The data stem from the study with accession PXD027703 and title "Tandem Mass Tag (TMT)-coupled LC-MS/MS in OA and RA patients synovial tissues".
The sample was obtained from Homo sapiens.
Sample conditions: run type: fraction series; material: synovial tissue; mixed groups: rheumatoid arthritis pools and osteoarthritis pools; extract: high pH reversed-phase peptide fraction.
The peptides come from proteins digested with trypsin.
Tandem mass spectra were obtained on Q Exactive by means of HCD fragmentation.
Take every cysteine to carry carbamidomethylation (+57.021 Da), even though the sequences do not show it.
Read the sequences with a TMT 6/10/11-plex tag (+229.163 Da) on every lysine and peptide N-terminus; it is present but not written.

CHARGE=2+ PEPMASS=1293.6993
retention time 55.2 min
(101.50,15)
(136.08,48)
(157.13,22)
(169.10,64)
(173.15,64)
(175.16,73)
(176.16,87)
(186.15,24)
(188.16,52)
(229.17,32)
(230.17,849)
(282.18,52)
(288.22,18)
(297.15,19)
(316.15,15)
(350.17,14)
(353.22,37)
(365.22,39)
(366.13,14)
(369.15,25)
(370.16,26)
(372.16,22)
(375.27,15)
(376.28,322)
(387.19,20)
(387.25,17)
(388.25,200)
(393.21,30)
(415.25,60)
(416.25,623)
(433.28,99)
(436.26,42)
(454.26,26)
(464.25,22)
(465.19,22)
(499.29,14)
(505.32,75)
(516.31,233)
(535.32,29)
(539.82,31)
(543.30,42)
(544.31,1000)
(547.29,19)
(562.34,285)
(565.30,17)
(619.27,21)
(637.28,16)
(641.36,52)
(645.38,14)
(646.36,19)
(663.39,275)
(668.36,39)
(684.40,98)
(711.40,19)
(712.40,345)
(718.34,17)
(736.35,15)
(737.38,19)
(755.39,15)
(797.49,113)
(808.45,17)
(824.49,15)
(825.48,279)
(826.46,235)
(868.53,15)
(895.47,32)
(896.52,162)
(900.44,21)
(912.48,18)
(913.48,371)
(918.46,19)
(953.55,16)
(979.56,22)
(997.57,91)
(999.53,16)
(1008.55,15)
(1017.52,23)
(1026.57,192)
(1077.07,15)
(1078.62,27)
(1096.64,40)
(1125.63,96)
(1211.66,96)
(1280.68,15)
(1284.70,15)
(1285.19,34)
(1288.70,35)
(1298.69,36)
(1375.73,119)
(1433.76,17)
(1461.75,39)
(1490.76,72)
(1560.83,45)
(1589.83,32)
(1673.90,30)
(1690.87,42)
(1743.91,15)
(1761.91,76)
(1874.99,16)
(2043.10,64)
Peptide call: WQPAIATVDSYVISYTGEK
Est. probability: 99%
Not ruled out: none found
Modified residues: only the fixed ones; Theoretical neutral mass: 2585.3783 Da; Precursor mass error: +2.2 ppm; Intensity explained: 82%; Bond coverage: 17 of 18; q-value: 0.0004; Species: Homo sapiens; Residues whose order the peaks leave open: S14-Y15
Ions assigned: 136.08: immonium Y, 169.10: int(PA), 230.17: intact tag, 282.18: int(PAI), 297.15: int(QPA), 350.17: int(SYV), 353.22: int(PAIA), 366.13: int(DSY), 376.28: y1, 387.19: int(ATVD), 388.25: a1, 416.25: b1, 454.26: int(PAIAT), 465.19: int(VDSY), 505.32: y2, 516.31: a2, 544.31: b2, 562.34: y3, 641.36: b3, 645.38: y4-18, 646.36: y4-17, 663.39: y4, 684.40: a4, 712.40: b4, 797.49: a5, 825.48: b5, 868.53: a6, 895.47: y6-18, 896.52: b6, 913.48: y6, 979.56: b7-18, 997.57: b7, 1008.55: y7-18, 1026.57: y7, 1077.07: y18-18^2+, 1078.62: b8-18, 1096.64: b8, 1125.63: y8, 1211.66: b9, 1280.68: b10-18, 1284.70: precursor-18^2+, 1285.19: precursor-17^2+, 1288.70: y9, 1298.69: b10, 1375.73: y10, 1433.76: a11, 1461.75: b11, 1490.76: y11, 1560.83: b12, 1589.83: y12, 1673.90: b13, 1690.87: y13, 1743.91: b14-17, 1761.91: y14, 1874.99: y15, 2043.10: y17